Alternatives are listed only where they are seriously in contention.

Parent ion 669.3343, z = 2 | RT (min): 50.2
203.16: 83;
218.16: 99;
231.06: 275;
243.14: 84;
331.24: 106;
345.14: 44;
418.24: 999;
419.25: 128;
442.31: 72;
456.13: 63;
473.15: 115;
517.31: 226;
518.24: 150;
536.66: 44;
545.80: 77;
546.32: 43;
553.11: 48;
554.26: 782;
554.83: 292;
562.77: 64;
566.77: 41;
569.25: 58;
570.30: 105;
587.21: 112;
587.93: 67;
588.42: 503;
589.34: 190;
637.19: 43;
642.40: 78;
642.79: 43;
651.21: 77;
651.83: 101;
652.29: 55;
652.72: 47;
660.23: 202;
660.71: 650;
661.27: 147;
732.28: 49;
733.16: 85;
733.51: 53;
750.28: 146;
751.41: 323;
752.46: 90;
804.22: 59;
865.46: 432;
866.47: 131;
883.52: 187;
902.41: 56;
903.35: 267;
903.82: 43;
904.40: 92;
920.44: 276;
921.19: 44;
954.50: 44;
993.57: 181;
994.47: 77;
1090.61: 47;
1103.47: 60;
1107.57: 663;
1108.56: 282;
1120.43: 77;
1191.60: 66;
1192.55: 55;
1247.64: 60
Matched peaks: 218.16: y2+ +AK | 331.24: y3+ +L | 418.24: y4+ +S | 517.31: y5+ +V | 588.42: y6+ +A | 751.41: y7+ +Y | 865.46: y8+ +N | 993.57: y9+ +Q | 1107.57: y10+ +N | 554.26: y10++ | 231.06: b2+ +TE | 345.14: b3+ +N | 473.15: b4+ +Q | 587.21: b5+ +N | 750.28: b6+ +Y | 920.44: b8+ +AV | 1120.43: b10+ +SL | 1191.60: b11+ +A | 733.51: y7-H2O+ | 1090.61: y10-NH3+ | 456.13: b4-NH3+ | 569.25: b5-H2O+ | 732.28: b6-H2O+ | 804.22: b7-NH3+ | 902.41: b8-H2O+ | 903.35: b8-NH3+ | 1103.47: b10-NH3+ | 203.16: a2+ | 570.30: y6-H2O+ or b5-NH3+ | 660.71: p-H2O++ | 419.25: y4+ isotope | 589.34: y6+ isotope | 752.46: y7+ isotope | 866.47: y8+ isotope | 994.47: y9+ isotope | 1108.56: y10+ isotope | 1192.55: b11+ isotope
Hits:
1) TENQNYAVSLAK | very high
Mods: none
Formula: C57H92N16O21
Error: -6.2 ppm
Matched intensity: 77%
Bond coverage: 10 of 11
Residues the ladder does not order: T1-E2

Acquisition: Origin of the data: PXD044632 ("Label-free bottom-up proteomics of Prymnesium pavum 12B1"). Source species: Prymnesium parvum. Conditions of this sample: strain: 12B1; material: lyophilized cell pellet; extract: tryptic peptides (urea/SDS lysate). Proteolysis was carried out with trypsin. The instrument in this experiment was Orbitrap Fusion; ions were fragmented by CID. The fragment scans are low resolution (about ±0.5 m/z).